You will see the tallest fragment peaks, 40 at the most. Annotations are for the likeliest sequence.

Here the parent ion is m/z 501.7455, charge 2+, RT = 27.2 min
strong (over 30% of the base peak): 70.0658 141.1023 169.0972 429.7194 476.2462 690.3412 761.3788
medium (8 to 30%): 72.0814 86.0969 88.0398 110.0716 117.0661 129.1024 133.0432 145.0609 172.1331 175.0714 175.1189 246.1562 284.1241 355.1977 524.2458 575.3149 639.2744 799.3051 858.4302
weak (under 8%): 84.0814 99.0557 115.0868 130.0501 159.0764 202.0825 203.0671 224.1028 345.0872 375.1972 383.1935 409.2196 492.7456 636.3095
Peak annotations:
70.0658,Imm-P
72.0814,Imm-V
117.0661,a2
141.1023,internal PA-CO
145.0609,b2
169.0972,internal PA
175.1189,y1
224.1028,b3-H2O
246.1562,y2
284.1241,internal PAN(+0.98)
375.1972,y3
383.1935,internal PAN(+0.98)V
429.7194,y8^2
476.2462,y4
492.7456,precursor-H2O^2
575.3149,y5
690.3412,y6
761.3788,y7
858.4302,y8
Best candidate: GSPAN(+0.98)VTEAR
Estimated confidence: almost certain
Alternatives: n/a
Explained intensity: 78%
Bond coverage: 8 of 9
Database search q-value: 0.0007
Neutral mass: 1001.476 Da
Residues whose order the peaks leave open: G1-S2

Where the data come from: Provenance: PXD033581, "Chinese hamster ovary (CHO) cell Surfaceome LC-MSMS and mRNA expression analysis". Species: Cricetulus griseus. Sample conditions: strain: CHO cells; material: cells; extract: cell surface capture N-glycopeptides (biotin hydrazide, streptavidin, PNGaseF release). The digestion used trypsin. Instrument used: Q Exactive HF-X.